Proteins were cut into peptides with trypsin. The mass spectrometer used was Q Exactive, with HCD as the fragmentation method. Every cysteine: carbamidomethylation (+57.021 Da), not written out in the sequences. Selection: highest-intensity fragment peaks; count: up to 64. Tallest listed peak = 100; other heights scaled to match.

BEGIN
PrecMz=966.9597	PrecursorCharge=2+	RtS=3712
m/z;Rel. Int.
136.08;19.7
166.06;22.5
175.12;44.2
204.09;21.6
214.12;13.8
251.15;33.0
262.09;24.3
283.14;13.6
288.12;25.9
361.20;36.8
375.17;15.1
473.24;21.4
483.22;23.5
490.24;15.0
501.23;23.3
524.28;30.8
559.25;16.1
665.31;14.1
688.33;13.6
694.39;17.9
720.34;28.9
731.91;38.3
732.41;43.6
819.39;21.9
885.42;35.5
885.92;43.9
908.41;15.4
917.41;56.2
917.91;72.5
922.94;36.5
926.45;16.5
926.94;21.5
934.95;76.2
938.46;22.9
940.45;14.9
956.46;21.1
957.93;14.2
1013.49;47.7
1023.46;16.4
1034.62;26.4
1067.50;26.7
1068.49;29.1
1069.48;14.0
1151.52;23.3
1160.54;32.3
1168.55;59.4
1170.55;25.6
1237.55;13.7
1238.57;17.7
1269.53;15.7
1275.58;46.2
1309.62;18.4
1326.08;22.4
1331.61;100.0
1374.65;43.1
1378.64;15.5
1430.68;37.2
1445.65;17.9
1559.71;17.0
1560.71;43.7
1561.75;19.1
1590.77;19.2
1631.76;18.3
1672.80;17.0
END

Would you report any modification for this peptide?
Yes, it is modified: oxidation on M3.

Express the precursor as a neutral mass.
1931.905 Da, the result of (m/z minus 1.00728) times 2.

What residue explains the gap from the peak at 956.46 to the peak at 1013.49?
A residue mass of 57.02, that of glycine (G), matches the observed gap of 57.03.

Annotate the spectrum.
175.12 [y1 +R] | 361.20 [y2 +W] | 490.24 [y3 +E] | 720.34 [y5 +TE] | 819.39 [y6 +V] | 956.46 [y7 +H] | 1013.49 [y8 +G] | 1160.54 [y9 +F] | 1275.58 [y10 +D] | 1374.65 [y11 +V] | 917.41 [y15²⁺] | 559.25 [b5] | 938.46 [y7-H2O] | 885.42 [y15-CH4SO²⁺] | 908.41 [y15-H2O²⁺] | 934.95 [precursor-CH4SO²⁺] | 957.93 [precursor-H2O²⁺] | 885.92 [y15-CH4SO²⁺ M+1] | 917.91 [y15²⁺ M+1]

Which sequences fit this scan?
VPM(+15.99)NTVDFGHVTEEWR (0.99)

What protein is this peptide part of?
Synaptotagmin-1 (Syt1, P46096), residues 245 to 260.

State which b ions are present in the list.
b5.